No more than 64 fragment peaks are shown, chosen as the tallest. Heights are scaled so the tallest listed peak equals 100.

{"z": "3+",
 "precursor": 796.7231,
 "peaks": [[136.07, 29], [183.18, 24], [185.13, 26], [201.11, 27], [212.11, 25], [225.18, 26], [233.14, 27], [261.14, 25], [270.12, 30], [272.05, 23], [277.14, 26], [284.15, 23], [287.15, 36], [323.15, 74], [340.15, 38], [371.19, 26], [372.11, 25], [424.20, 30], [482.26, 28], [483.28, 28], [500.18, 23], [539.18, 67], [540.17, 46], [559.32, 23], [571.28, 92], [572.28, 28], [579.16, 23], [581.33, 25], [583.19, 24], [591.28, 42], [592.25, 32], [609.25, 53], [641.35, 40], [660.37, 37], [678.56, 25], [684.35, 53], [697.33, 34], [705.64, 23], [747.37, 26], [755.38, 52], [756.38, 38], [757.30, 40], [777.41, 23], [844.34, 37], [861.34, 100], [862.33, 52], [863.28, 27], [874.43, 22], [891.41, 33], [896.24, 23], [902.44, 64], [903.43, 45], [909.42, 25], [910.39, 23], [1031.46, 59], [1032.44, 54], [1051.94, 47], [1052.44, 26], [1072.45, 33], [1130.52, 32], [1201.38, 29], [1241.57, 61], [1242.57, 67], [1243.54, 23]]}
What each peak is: 284.15 (y2) | 371.19 (y3) | 500.18 (y4) | 571.28 (y5) | 684.35 (y6) | 755.38 (y7) | 902.44 (y8) | 1031.46 (y9) | 1241.57 (y11) | 1051.94 (y18 2+) | 1130.52 (y20 2+) | 287.15 (b3) | 609.25 (b6) | 909.42 (b16 2+) | 482.26 (y4-H2O) | 270.12 (b3-NH3) | 591.28 (b6-H2O) | 136.07 (Y immonium) | 572.28 (y5 isotope) | 903.43 (y8 isotope)
Rank 1: QGTPPQPYYDPLEFAIAESHK
Match probability: 99%
Backbone bonds with an ion: 12 of 20
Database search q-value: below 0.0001
From protein: Glycosyl hydrolase-like 10 domain-containing protein (Tery_2822, Q110S6)
Location: 140-160
Protein's organism: Trichodesmium erythraeum
Precursor neutral mass: 2387.147 Da

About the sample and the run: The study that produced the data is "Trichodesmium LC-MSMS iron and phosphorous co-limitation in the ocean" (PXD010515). This one is from Trichodesmium erythraeum IMS101. Sample conditions: strain: IMS101. Digestion of the proteins employed trypsin. Acquisition was done on Orbitrap Fusion. Fragment masses are of low resolution, good to about 0.5 m/z.